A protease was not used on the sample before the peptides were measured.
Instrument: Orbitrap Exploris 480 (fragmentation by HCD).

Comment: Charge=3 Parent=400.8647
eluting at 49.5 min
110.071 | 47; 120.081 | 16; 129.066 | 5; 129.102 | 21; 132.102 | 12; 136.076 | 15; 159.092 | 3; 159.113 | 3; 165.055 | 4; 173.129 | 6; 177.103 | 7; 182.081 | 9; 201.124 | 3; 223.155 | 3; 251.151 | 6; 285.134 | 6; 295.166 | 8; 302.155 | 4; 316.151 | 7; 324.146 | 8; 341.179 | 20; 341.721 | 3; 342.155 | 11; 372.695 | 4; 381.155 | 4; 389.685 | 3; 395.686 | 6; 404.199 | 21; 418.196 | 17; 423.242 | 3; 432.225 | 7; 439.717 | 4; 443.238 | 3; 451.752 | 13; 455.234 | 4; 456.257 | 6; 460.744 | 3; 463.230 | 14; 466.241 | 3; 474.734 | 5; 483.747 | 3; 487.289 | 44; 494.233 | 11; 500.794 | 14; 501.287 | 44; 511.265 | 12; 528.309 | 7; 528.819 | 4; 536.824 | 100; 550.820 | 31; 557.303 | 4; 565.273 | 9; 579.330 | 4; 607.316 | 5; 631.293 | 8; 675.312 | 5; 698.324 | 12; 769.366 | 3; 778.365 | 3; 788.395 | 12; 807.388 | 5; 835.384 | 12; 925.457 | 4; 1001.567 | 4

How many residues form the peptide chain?
10 residues.

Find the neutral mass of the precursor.
Neutral mass: 1199.572 Da; formula: (m/z − 1.00728) × 3.

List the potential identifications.
AGFHLNEHLY
Confidence in the match: 0.99
Close rivals: none found

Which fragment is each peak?
y1 = 182.08, y2 = 295.17, y3 = 432.23, y5 = 675.31, y6 = 788.40, y7 = 925.46, y7(2+) = 463.23, y9(2+) = 565.27, b2 = 129.07, b7 = 769.37, internal GFH = 342.16, internal NEH = 381.16, internal HLNE = 494.23, immonium H = 110.07, immonium F = 120.08, immonium Y = 136.08

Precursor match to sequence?
The theoretical m/z is 400.8647, which gives an error of -0.1 ppm.

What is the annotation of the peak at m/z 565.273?
Assignment for m/z 565.273: y9(2+), i.e. the last 9 residues (GFHLNEHLY), charge 2+.

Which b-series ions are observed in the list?
b2 and b7.